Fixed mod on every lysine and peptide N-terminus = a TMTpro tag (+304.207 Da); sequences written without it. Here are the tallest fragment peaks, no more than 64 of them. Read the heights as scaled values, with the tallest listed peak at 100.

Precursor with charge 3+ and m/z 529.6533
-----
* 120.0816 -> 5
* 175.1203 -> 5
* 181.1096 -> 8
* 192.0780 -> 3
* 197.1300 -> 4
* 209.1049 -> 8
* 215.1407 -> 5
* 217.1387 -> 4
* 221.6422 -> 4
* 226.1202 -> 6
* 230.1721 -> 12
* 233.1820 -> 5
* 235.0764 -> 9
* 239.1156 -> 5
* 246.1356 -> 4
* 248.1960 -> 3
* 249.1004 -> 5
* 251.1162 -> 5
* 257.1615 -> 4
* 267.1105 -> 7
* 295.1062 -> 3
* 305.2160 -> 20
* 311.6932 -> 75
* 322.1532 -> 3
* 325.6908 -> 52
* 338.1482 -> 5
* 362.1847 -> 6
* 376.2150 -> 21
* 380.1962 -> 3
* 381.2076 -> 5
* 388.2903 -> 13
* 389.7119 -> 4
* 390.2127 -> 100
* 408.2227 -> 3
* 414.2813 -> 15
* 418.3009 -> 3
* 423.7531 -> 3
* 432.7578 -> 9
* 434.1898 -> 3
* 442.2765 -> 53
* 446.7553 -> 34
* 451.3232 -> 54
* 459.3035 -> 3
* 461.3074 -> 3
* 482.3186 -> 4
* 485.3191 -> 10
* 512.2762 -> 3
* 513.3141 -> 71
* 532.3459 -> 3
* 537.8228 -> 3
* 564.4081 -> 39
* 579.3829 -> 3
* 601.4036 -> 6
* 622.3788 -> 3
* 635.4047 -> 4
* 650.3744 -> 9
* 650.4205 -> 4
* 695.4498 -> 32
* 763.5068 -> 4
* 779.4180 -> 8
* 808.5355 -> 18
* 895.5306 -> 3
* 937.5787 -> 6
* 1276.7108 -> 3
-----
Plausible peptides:
* HAHELMLK (confidence 99%)
Modified residues: only the fixed ones
Formula: C59[13C]14H121N15[15N]4O17S
Precursor error: +7.6 ppm
Bonds covered: 7 of 7
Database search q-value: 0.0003
From protein: Syntaxin-binding protein 5-like (Stxbp5l, Q5DQR4)
Location: 1169-1176
Annotation: [(451.3232, "y1"), (564.4081, "y2"), (695.4498, "y3"), (808.5355, "y4"), (937.5787, "y5"), (537.8228, "y6 2+"), (442.2765, "b1"), (221.6422, "b1 2+"), (513.3141, "b2"), (257.1615, "b2 2+"), (650.3744, "b3"), (325.6908, "b3 2+"), (779.4180, "b4"), (390.2127, "b4 2+"), (446.7553, "b5 2+"), (512.2762, "b6 2+"), (381.2076, "b4-H2O 2+"), (414.2813, "a1"), (485.3191, "a2"), (622.3788, "a3"), (181.1096, "int(AH-CO)"), (209.1049, "int(AH)"), (239.1156, "int(HE-CO)"), (249.1004, "int(HE-H2O)"), (267.1105, "int(HE)"), (338.1482, "int(AHE)"), (362.1847, "int(HEL-H2O)"), (380.1962, "int(HEL)"), (305.2160, "tag ion")]

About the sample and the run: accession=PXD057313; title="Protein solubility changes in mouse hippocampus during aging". Sampled organism(s): Mus musculus. Sample conditions: run type: fraction series; material: hippocampus; fraction: 1. Proteolysis was carried out with trypsin. Acquisition details: instrument Orbitrap Exploris 480, fragmentation HCD.